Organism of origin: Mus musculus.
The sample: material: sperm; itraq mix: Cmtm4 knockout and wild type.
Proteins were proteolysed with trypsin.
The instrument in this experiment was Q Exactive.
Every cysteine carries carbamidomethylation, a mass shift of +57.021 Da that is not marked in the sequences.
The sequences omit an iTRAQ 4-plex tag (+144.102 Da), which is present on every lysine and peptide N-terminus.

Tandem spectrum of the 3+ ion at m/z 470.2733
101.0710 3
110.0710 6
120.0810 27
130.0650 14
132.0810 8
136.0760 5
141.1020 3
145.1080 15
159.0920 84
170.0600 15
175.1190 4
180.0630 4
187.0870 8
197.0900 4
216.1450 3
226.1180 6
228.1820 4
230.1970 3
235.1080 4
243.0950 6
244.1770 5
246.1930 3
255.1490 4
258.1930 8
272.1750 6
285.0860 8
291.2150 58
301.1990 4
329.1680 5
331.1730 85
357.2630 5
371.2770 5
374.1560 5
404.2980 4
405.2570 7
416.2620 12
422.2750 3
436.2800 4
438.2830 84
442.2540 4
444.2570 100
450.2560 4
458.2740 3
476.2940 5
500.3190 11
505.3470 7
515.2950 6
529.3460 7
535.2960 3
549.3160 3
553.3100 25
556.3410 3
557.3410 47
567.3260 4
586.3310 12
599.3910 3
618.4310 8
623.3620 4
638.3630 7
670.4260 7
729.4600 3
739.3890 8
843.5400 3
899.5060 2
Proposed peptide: ADIILWDFK [confident, 99%]
Mods: only the fixed ones
Theoretical neutral mass: 1407.8006 Da
Mass error: -1.8 ppm
Share of listed intensity explained: 68%
Bond coverage: 8 of 8
Protein's organism: Mus musculus
Stretches of unproven order: none
Fragment matches: imm F (120.0810), intact tag (145.1080), imm W (159.0920), b1 (216.1450), y1 (291.2150), b2 (331.1730), a3 (416.2620), y2 (438.2830), b3 (444.2570), a4 (529.3460), y3-18 (535.2960), y3 (553.3100), b4 (557.3410), b5 (670.4260), y4 (739.3890)